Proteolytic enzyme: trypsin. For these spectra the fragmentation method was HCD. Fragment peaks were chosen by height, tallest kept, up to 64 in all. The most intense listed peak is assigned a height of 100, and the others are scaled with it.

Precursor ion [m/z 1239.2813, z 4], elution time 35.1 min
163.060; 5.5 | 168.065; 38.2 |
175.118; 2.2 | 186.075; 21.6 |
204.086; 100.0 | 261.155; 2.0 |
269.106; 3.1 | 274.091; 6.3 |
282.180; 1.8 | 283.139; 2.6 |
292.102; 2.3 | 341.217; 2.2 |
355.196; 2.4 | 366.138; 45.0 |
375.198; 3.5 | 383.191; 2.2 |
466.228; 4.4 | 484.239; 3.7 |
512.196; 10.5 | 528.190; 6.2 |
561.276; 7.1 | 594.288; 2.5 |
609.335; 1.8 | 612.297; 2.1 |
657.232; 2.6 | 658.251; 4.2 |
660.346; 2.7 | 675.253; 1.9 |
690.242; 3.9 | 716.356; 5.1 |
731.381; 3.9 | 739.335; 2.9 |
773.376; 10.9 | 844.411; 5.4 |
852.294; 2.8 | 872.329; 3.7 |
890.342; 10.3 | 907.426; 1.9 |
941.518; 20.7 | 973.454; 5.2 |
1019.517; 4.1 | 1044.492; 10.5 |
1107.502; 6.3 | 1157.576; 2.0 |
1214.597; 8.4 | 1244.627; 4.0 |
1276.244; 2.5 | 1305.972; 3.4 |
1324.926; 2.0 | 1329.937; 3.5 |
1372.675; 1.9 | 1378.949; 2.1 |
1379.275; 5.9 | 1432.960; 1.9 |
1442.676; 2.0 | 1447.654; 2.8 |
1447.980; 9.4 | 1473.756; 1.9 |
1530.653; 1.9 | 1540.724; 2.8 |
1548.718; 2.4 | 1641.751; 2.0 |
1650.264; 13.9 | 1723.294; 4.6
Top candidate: MHYDQSQPPYYN[Glycan:HexNAc3Hex5Fuc1NeuAc1]VTAM[Oxidation]NVPIAVWNGGK at M+1 [high]
Mods: an N-glycan of composition HexNAc3Hex5Fuc1NeuAc1 on N12 and oxidation on M16
Molecular formula: C210H318N40O93S2
Theoretical neutral mass: 4952.0825 Da
Explained intensity: 68%
Cleavages seen: 10 of 26
Residues the ladder does not order: M1-H2, Y3-Q5, S6-Q7, P8-V13, T14-V18, P19-I20, G25-K27
Matched peaks:
261.155	y(3) +GGK
375.198	y(4) +N
561.276	y(5) +W
660.346	y(6) +V
731.381	y(7) +A
941.518	y(9) +PI
1473.756	y(14)
269.106	b(2) +MH
675.253	b(5) +YDQ
890.342	b(7) +SQ
872.329	b(7)-H2O
168.065	HexNAc-2H2O
186.075	HexNAc-H2O
204.086	HexNAc
274.091	NeuAc-H2O
292.102	NeuAc
366.138	HexHexNAc
512.196	HexHexNAcFuc
528.190	Hex2HexNAc
657.232	HexHexNAcNeuAc
1276.244	Y4+++
1548.718	Y0++
1650.264	Y1++
1723.294	Y1+Fuc++
282.180	internal PIA